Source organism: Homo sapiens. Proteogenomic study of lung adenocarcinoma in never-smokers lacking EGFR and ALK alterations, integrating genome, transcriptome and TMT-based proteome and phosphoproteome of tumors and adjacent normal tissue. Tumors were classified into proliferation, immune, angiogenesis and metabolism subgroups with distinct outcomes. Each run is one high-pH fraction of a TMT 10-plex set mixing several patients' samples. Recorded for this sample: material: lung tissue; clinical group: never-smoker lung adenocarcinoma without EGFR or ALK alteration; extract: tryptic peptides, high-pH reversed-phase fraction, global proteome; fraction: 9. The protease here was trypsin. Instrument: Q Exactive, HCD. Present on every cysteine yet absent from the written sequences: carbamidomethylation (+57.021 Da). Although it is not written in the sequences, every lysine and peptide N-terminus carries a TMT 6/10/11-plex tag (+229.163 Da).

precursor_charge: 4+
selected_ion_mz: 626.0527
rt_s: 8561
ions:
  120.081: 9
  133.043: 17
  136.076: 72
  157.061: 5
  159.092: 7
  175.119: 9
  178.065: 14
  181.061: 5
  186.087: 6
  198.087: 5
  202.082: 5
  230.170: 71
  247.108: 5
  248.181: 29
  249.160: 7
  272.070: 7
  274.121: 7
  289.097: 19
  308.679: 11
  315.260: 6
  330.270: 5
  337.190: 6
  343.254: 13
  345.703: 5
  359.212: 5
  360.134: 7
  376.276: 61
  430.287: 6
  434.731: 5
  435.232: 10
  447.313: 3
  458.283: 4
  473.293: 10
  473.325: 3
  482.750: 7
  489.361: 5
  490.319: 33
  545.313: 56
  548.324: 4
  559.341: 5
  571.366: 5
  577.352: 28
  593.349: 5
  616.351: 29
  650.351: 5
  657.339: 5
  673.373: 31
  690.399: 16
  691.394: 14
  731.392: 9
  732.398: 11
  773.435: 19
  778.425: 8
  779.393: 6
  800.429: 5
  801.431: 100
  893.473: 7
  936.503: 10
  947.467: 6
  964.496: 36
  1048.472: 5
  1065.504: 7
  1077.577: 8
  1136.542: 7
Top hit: LSDAGQYLCQAGDDSNSNK
How sure: 99%
Monoisotopic mass: 2500.1906 Da
Mass error: -3.5 ppm
Share of listed intensity explained: 74%
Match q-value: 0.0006
Neutral mass: 2500.182 Da
Stretches of unproven order: C9-Q10, G12-D14
Fragment assignments: 133.043 Imm-C(cam), 136.076 Imm-Y, 186.087 internal GQ, 202.082 internal SN, 230.170 tag ion, 274.121 internal LC, 289.097 internal CQ, 315.260 a1, 343.254 b1, 360.134 internal CQA, 376.276 y1, 430.287 b2, 473.293 y2-NH3, 490.319 y2, 545.313 b3, 559.341 y3-H2O, 577.352 y3, 616.351 b4, 673.373 b5, 691.394 y4, 773.435 a6, 778.425 y5, 801.431 b6, 936.503 a7, 947.467 b7-NH3, 964.496 b7, 1048.472 y8-NH3, 1065.504 y8, 1077.577 b8, 1136.542 y9